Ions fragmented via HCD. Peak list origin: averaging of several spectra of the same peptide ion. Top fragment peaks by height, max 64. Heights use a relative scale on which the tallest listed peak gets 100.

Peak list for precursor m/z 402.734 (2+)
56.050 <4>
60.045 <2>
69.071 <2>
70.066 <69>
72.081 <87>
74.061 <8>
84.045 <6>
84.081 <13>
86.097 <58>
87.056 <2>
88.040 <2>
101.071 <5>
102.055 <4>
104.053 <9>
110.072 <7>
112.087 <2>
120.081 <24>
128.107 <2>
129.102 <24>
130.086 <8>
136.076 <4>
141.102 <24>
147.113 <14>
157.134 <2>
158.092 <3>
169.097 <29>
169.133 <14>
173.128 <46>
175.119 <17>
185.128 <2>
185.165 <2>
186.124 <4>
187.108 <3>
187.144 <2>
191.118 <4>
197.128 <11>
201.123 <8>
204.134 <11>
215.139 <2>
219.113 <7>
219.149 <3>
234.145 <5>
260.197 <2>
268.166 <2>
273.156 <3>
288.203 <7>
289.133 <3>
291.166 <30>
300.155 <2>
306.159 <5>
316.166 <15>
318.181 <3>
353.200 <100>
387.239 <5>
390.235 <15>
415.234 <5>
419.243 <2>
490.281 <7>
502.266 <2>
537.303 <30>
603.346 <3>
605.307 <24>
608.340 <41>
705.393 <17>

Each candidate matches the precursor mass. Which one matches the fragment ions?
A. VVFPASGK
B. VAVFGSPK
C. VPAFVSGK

The answer is C. Count the b and y ions that match: 5 for A, 3 for B and 11 for C.

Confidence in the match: almost certain, 99%
Fragment annotation: 353.200 (y7(2+)); 72.081 (V immonium); 70.066 (P immonium); 608.340 (y6); 291.166 (y3); 537.303 (y5); 169.097 (int PA); 129.102 (y1-18); 120.081 (F immonium); 141.102 (int PA-28); 705.393 (y7); 316.166 (int PAF); 390.235 (y4); 147.113 (y1); 169.133 (a2); 84.081 (K-17 immonium); 197.128 (b2); 204.134 (y2); 130.086 (y1-17); 219.113 (int AF); 387.239 (a4); 415.234 (b4); 191.118 (int AF-28); 186.124 (y2-18); 273.156 (y3-18); 318.181 (int AFV); 187.108 (y2-17); 502.266 (int PAFVS); 268.166 (b3); 60.045 (S immonium)